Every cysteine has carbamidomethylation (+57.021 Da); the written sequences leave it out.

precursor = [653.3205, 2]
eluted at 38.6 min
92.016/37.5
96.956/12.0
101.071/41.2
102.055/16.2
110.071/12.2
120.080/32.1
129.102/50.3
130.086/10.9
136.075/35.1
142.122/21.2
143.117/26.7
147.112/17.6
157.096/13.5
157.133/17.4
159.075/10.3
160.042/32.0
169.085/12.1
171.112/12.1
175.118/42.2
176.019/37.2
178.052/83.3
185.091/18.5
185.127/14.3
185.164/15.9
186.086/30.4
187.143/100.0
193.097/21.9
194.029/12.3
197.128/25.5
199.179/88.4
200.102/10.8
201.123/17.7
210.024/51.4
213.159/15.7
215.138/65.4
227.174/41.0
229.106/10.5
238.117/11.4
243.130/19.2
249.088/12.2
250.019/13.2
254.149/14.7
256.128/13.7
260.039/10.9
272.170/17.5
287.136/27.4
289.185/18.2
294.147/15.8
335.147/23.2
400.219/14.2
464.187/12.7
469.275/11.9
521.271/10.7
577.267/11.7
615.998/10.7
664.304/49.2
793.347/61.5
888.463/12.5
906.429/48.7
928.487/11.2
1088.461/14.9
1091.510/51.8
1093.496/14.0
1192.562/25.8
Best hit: ITGQLESLECR
ID confidence: 0.99
Other possibilities: nothing close
Mods: only the fixed ones
Molecular formula: C53H92N16O20S
Theoretical neutral mass: 1304.6395 Da
Mass error: -10.0 ppm
Cleavages seen: 9 of 10
Neutral mass: 1304.626 Da
Order taken from the database: G3-Q4
Fragment annotation:
92.016/37.5 <?>
96.956/12.0 <?>
101.071/41.2 <imm Q>
102.055/16.2 <imm E>
110.071/12.2 <?>
120.080/32.1 <?>
129.102/50.3 <?>
130.086/10.9 <?>
136.075/35.1 <?>
142.122/21.2 <?>
143.117/26.7 <?>
147.112/17.6 <?>
157.096/13.5 <?>
157.133/17.4 <?>
159.075/10.3 <?>
160.042/32.0 <?>
169.085/12.1 <?>
171.112/12.1 <?>
175.118/42.2 <y1>
176.019/37.2 <?>
178.052/83.3 <?>
185.091/18.5 <?>
185.127/14.3 <?>
185.164/15.9 <?>
186.086/30.4 <?>
187.143/100.0 <a2>
193.097/21.9 <?>
194.029/12.3 <?>
197.128/25.5 <b2-H2O>
199.179/88.4 <?>
200.102/10.8 <?>
201.123/17.7 <?>
210.024/51.4 <?>
213.159/15.7 <?>
215.138/65.4 <b2>
227.174/41.0 <?>
229.106/10.5 <?>
238.117/11.4 <?>
243.130/19.2 <?>
249.088/12.2 <?>
250.019/13.2 <?>
254.149/14.7 <b3-H2O>
256.128/13.7 <?>
260.039/10.9 <?>
272.170/17.5 <?>
287.136/27.4 <?>
289.185/18.2 <?>
294.147/15.8 <?>
335.147/23.2 <y2>
400.219/14.2 <b4>
464.187/12.7 <y3>
469.275/11.9 <?>
521.271/10.7 <?>
577.267/11.7 <y4>
615.998/10.7 <?>
664.304/49.2 <y5>
793.347/61.5 <y6>
888.463/12.5 <?>
906.429/48.7 <y7>
928.487/11.2 <?>
1088.461/14.9 <?>
1091.510/51.8 <y9>
1093.496/14.0 <?>
1192.562/25.8 <y10>

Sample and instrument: The sample: organism: Rattus norvegicus. enzyme=trypsin. Instrument and fragmentation method: Q Exactive, HCD.